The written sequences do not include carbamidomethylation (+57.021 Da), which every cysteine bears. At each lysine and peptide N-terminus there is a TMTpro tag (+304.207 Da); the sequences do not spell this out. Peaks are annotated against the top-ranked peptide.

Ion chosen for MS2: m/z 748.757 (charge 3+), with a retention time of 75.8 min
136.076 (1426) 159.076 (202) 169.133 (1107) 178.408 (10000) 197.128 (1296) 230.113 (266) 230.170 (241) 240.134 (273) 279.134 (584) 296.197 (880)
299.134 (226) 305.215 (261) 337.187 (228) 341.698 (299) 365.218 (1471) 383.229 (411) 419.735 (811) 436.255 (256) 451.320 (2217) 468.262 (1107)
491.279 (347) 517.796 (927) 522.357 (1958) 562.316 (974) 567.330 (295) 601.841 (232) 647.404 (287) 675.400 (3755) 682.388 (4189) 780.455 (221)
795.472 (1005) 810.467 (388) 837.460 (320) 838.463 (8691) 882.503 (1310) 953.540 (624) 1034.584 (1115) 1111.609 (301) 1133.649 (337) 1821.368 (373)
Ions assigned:
136.076: Imm-Y
159.076: int SA
169.133: int PV-28
197.128: int PV
230.113: int SAA
296.197: int PVV
305.215: intact tag
341.698: y3^2
383.229: int PVVS
451.320: y1
491.279: b2
522.357: y2
562.316: b3
647.404: a4
675.400: b4
682.388: y3
795.472: y4
810.467: a5
838.463: b5
882.503: y5
953.540: y6
1034.584: b7
1111.609: y8
1133.649: b8
Shortlist:
#1 ADALYPVVSAASICAK | almost certain
Modifications: only the fixed ones
Elemental formula: C88[13C]14H168N20[15N]4O29S
Intensity explained: 66%
Bonds covered: 12 of 15
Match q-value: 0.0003
Protein: Ribonuclease H2 subunit A (RNASEH2A, O75792)
Measured neutral mass: 2243.249 Da

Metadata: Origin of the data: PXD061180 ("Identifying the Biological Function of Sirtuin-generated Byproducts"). Sample source (organism): Homo sapiens. The sample: strain: HCT116; material: cell lysate; extract: soluble fraction after 48-58 °C heat gradient; multiplexed treatments: water control, O-acetyl-ADP-ribose, ADP-ribose, nicotinamide, NAD, AMP (1 mM each). The digest was prepared with trypsin. Recorded with HCD fragmentation (instrument: Orbitrap Fusion Lumos).